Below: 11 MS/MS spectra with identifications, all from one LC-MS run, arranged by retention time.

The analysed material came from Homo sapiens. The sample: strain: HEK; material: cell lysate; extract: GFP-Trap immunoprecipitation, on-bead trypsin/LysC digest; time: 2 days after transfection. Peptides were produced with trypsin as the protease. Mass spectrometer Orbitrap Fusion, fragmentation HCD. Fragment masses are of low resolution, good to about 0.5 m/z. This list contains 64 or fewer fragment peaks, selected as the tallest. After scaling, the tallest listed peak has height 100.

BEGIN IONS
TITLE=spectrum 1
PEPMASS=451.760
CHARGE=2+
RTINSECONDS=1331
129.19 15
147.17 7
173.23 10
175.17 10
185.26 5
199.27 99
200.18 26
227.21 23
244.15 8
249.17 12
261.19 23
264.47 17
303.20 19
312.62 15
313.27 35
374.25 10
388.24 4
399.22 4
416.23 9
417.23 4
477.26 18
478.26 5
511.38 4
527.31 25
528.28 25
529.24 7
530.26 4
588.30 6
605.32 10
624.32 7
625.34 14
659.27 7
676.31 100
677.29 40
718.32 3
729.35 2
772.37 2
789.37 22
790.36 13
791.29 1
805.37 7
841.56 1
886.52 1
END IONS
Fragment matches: 147.17: y1 | 261.19: y2 | 374.25: y3 | 477.26: y4 | 605.32: y5 | 303.20: y5^2+ | 676.31: y6 | 789.37: y7 | 227.21: b2 | 129.19: y1-H2O | 244.15: y2-NH3 | 588.30: y5-NH3 | 659.27: y6-NH3 | 772.37: y7-NH3 | 511.38: b5-H2O | 624.32: b6-H2O | 625.34: b6-NH3 | 199.27: a2 | 478.26: y4 M+1 | 677.29: y6 M+1 | 790.36: y7 M+1
Candidate: IIAQCLNK (prob. 0.90)

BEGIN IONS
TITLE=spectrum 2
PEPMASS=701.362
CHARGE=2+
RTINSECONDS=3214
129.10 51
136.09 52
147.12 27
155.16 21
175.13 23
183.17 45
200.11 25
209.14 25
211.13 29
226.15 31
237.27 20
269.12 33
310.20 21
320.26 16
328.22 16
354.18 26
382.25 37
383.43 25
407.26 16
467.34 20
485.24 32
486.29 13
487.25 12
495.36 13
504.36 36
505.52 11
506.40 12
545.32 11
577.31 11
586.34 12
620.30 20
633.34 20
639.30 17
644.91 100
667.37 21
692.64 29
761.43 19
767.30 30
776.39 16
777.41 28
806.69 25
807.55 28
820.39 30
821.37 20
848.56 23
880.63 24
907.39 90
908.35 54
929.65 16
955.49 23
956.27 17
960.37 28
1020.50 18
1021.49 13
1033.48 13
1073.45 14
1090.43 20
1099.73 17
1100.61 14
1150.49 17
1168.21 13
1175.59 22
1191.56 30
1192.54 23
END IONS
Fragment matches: 175.13: y1 | 407.26: y3 | 620.30: y5 | 820.39: y7 | 907.39: y8 | 1020.50: y9 | 1191.56: y11 | 644.91: y12^2+ | 211.13: b2 | 382.25: b4 | 495.36: b5 | 183.17: a2 | 354.18: a4 | 467.34: a5 | 692.64: prec-H2O^2+ | 821.37: y7 M+1 | 908.35: y8 M+1 | 1021.49: y9 M+1 | 1192.54: y11 M+1
Candidate: LPGNISSLNVECR (prob. 0.90)

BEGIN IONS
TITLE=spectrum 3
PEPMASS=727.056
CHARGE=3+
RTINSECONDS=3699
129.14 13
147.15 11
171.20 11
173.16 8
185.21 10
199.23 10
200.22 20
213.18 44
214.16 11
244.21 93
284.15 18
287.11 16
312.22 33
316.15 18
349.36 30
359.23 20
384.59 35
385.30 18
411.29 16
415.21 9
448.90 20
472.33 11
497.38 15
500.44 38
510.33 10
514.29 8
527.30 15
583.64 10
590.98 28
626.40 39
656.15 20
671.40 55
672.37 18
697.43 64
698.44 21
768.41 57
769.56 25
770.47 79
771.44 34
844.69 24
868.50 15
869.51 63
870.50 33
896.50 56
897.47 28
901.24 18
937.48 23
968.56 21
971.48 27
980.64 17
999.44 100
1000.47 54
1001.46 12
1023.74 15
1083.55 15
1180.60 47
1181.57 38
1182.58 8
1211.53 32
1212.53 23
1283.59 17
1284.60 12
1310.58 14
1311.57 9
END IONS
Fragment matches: 147.15: y1 | 244.21: y2 | 359.23: y3 | 472.33: y4 | 671.40: y6 | 770.47: y7 | 869.51: y8 | 968.56: y9 | 1083.55: y10 | 1180.60: y11 | 590.98: y11^2+ | 1283.59: y12 | 497.38: b4 | 626.40: b5 | 697.43: b6 | 349.36: b6^2+ | 768.41: b7 | 384.59: b7^2+ | 896.50: b8 | 448.90: b8^2+ | 999.44: b9 | 500.44: b9^2+ | 1211.53: b11 | 1310.58: b12 | 656.15: b12^2+ | 868.50: a8 | 971.48: a9 | 129.14: a1 or y1-H2O | 672.37: y6 M+1 | 698.44: b6 M+1 | 769.56: b7 M+1 | 771.44: y7 M+1 | 870.50: y8 M+1 | 897.47: b8 M+1 | 1000.47: b9 M+1 | 1181.57: y11 M+1 | 1212.53: b11 M+1 | 1284.60: y12 M+1 | 1311.57: b12 M+1
Candidate: RVQIEAAQCPDVVVAQIDPK (prob. 0.90)

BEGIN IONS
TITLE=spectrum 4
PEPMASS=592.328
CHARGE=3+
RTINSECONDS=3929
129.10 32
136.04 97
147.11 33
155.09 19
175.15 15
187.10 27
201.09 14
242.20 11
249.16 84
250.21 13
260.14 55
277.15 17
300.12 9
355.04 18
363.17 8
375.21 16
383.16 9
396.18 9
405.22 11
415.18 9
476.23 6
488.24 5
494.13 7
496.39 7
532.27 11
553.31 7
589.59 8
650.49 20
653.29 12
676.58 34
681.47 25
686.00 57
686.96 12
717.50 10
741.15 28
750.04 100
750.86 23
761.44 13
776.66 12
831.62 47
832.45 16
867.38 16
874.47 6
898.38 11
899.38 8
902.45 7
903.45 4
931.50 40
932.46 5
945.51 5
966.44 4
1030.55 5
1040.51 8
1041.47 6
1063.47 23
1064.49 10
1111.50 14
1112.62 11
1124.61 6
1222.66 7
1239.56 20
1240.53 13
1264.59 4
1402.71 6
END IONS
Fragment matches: 147.11: y1 | 260.14: y2 | 375.21: y3 | 488.24: y4 | 902.45: y8 | 396.18: y10^3+ | 650.49: y11^2+ | 686.00: y12^2+ | 750.04: y13^2+ | 831.62: y14^2+ | 277.15: b2 | 405.22: b3 | 476.23: b4 | 717.50: b6 | 129.10: y1-H2O | 242.20: y2-H2O | 741.15: y13-H2O^2+ | 249.16: a2 | 136.04: imm(Y) | 903.45: y8 M+1
Candidate: LYQAIQRADDILDLK (prob. 0.99)

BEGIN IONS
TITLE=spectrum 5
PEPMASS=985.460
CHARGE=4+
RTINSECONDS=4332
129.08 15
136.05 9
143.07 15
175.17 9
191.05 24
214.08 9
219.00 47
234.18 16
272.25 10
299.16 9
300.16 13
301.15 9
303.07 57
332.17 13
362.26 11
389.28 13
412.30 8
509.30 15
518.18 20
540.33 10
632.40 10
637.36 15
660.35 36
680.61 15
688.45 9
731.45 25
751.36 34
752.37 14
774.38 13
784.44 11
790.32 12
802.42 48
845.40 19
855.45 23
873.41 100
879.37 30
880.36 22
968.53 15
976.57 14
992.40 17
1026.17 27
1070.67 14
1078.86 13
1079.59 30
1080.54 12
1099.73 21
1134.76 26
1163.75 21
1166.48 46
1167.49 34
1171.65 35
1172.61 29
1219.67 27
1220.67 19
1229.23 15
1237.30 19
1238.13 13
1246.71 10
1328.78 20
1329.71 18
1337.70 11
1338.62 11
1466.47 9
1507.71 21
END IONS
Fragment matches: 234.18: y2 | 362.26: y3 | 509.30: y4 | 637.36: y5 | 751.36: y6 | 879.37: y7 | 992.40: y8 | 1079.59: y9 | 540.33: y9^2+ | 1166.48: y10 | 219.00: b2 | 332.17: b3 | 389.28: b4 | 518.18: b5 | 1026.17: b20^2+ | 1099.73: b21^2+ | 1171.65: b23^2+ | 1237.30: b24^2+ | 1337.70: b26^2+ | 129.08: y1-H2O | 1328.78: b26-H2O^2+ | 191.05: a2 | 752.37: y6 M+1 | 1080.54: y9 M+1 | 1167.49: y10 M+1
Candidate: SMIGEPTNFVHTAHVGSGDLFSGMNSVSSIQNQM(ox)QSK (prob. 0.98)

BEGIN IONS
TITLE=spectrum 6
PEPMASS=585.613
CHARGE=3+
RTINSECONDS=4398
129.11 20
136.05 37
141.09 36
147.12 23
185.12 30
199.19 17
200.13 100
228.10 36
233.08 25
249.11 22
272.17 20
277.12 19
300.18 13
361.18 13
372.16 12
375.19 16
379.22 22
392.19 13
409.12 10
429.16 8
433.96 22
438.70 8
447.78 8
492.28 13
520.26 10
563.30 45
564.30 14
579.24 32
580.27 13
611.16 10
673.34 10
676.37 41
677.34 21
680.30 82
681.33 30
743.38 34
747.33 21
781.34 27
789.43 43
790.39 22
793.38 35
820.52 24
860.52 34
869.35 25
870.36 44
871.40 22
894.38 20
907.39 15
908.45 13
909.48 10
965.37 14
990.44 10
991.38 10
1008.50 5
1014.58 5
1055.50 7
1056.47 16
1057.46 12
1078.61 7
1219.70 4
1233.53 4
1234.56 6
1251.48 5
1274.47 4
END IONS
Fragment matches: 147.12: y1 | 379.22: y3 | 492.28: y4 | 579.24: y5 | 680.30: y6 | 793.38: y7 | 894.38: y8 | 447.78: y8^2+ | 1008.50: y9 | 1251.48: y11 | 228.10: b2 | 375.19: b3 | 747.33: b6 | 129.11: y1-H2O | 361.18: y3-H2O | 438.70: y8-H2O^2+ | 990.44: y9-H2O | 1233.53: y11-H2O | 1234.56: y11-NH3 | 200.13: a2 | 580.27: y5 M+1 | 681.33: y6 M+1
Candidate: NLFEDQNTLTSICEK (prob. 0.90)

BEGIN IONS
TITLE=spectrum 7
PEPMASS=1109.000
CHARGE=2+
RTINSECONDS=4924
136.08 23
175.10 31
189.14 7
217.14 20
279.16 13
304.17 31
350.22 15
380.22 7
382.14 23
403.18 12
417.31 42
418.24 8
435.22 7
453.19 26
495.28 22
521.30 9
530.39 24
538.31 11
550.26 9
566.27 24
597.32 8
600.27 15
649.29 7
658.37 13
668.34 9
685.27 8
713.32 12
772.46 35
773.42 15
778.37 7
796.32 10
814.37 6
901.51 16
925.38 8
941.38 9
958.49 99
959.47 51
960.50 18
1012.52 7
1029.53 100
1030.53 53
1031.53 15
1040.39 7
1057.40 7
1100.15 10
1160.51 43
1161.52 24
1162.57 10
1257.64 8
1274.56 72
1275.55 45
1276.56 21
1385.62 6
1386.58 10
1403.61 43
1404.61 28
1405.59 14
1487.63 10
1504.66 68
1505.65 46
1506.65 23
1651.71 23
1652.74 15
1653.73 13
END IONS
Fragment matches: 175.10: y1 | 304.17: y2 | 417.31: y3 | 530.39: y4 | 658.37: y5 | 772.46: y6 | 901.51: y7 | 958.49: y8 | 1029.53: y9 | 1160.51: y10 | 1274.56: y11 | 1403.61: y12 | 1504.66: y13 | 1651.71: y14 | 217.14: b2 | 380.22: b3 | 495.28: b4 | 566.27: b5 | 713.32: b6 | 814.37: b7 | 1057.40: b9 | 941.38: y8-NH3 | 1012.52: y9-NH3 | 1257.64: y11-NH3 | 1385.62: y12-H2O | 1386.58: y12-NH3 | 1487.63: y13-NH3 | 796.32: b7-H2O | 925.38: b8-H2O | 1040.39: b9-NH3 | 189.14: a2 | 538.31: a5 | 685.27: a6 | 1100.15: prec-H2O^2+ | 136.08: imm(Y) | 418.24: y3 M+1 | 773.42: y6 M+1 | 959.47: y8 M+1 | 1030.53: y9 M+1 | 1161.52: y10 M+1 | 1275.55: y11 M+1 | 1404.61: y12 M+1 | 1505.65: y13 M+1 | 1652.74: y14 M+1
Candidate: LCYDAFTENMAGENQLLER (prob. 0.90)

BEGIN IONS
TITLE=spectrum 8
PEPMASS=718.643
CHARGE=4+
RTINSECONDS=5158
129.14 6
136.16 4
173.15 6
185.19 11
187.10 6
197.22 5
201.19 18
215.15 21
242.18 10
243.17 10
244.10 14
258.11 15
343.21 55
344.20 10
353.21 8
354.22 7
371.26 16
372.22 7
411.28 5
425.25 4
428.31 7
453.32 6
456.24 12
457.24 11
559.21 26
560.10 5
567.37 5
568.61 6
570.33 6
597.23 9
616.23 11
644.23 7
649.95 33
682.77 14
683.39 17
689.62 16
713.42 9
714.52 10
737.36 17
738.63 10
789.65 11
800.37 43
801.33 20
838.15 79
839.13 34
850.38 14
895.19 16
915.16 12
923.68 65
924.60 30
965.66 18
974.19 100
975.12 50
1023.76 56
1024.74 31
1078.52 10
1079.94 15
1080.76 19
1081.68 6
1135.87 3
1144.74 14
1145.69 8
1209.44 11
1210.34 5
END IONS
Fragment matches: 789.65: y14^2+ | 838.15: y15^2+ | 559.21: y15^3+ | 895.19: y16^2+ | 597.23: y16^3+ | 923.68: y17^2+ | 616.23: y17^3+ | 974.19: y18^2+ | 649.95: y18^3+ | 1023.76: y19^2+ | 682.77: y19^3+ | 1079.94: y20^2+ | 1144.74: y21^2+ | 215.15: b2 | 343.21: b3 | 456.24: b4 | 713.42: b6 | 1135.87: y21-H2O^2+ | 197.22: b2-H2O | 567.37: b5-NH3 | 187.10: a2 | 428.31: a4 | 689.62: y12^2+ or b13-H2O^2+
Candidate: VDQIQEIVTGNPTVIKMVVSFNRGAR (prob. 0.99)

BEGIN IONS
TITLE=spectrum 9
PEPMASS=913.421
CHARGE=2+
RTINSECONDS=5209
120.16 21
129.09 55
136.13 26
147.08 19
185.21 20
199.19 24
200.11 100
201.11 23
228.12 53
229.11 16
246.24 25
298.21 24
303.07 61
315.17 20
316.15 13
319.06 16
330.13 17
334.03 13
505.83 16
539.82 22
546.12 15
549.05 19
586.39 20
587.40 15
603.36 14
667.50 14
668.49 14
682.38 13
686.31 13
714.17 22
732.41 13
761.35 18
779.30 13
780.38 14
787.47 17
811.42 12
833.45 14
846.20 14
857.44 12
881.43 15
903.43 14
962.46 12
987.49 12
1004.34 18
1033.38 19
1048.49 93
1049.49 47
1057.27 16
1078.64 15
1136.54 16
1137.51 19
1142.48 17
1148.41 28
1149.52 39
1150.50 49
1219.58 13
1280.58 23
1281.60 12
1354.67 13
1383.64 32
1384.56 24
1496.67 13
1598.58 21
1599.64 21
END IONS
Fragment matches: 147.08: y1 | 1048.49: y9 | 1149.52: y10 | 1280.58: y11 | 1383.64: y12 | 1598.58: y14 | 228.12: b2 | 315.17: b3 | 546.12: b5 | 129.09: y1-H2O | 298.21: b3-NH3 | 761.35: b7-NH3 | 857.44: b8-H2O | 200.11: a2 | 1049.49: y9 M+1 | 1281.60: y11 M+1 | 1384.56: y12 M+1 | 1599.64: y14 M+1
Candidate: NISQCMTPDQLMTLCK (prob. 0.90)

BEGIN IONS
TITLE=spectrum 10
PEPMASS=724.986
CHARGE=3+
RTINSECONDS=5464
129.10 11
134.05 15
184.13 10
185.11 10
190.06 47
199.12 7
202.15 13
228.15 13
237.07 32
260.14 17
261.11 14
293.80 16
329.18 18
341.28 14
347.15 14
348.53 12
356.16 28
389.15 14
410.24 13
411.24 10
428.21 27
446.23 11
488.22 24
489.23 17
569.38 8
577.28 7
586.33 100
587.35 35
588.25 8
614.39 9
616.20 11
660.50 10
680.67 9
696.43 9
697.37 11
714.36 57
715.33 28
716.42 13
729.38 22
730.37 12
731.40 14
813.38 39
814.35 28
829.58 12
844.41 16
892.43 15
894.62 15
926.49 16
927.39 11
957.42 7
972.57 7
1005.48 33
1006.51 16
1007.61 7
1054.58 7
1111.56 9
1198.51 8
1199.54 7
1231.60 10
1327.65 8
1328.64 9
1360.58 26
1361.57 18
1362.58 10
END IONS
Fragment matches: 134.05: y1 | 237.07: y2 | 260.14: b2 | 347.15: b3 | 446.23: b4 | 488.22: b9^2+ | 329.18: b3-H2O | 428.21: b4-H2O | 696.43: b7-NH3 | 1054.58: b10-NH3 | 660.50: b12-H2O^2+ | 894.62: b16-H2O^2+
Candidate: QMSVPGIFNPHEIPEEMCD (prob. 0.90)

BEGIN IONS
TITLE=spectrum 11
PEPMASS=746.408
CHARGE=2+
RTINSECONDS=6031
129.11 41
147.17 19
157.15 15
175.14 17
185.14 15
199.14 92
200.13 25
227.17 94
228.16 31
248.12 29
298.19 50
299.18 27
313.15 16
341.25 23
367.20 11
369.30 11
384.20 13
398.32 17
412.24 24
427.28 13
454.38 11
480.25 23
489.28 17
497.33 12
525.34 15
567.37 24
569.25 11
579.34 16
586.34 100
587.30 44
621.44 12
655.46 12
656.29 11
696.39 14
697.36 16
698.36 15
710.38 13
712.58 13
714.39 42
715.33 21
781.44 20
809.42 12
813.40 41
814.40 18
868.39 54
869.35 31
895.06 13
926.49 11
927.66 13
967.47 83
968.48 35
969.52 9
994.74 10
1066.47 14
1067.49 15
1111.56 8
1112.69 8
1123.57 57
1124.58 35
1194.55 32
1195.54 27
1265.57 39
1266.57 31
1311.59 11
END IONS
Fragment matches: 147.17: y1 | 480.25: y4 | 579.34: y5 | 710.38: y6 | 781.44: y7 | 868.39: y8 | 967.47: y9 | 1066.47: y10 | 1123.57: y11 | 1194.55: y12 | 1265.57: y13 | 227.17: b2 | 298.19: b3 | 369.30: b4 | 525.34: b6 | 129.11: y1-H2O | 199.14: a2 | 341.25: a4 | 398.32: a5 | 497.33: a6 | 869.35: y8 M+1 | 968.48: y9 M+1 | 1124.58: y11 M+1 | 1195.54: y12 M+1 | 1266.57: y13 M+1
Candidate: LLAAGVVSAMVCMVK (prob. 0.90)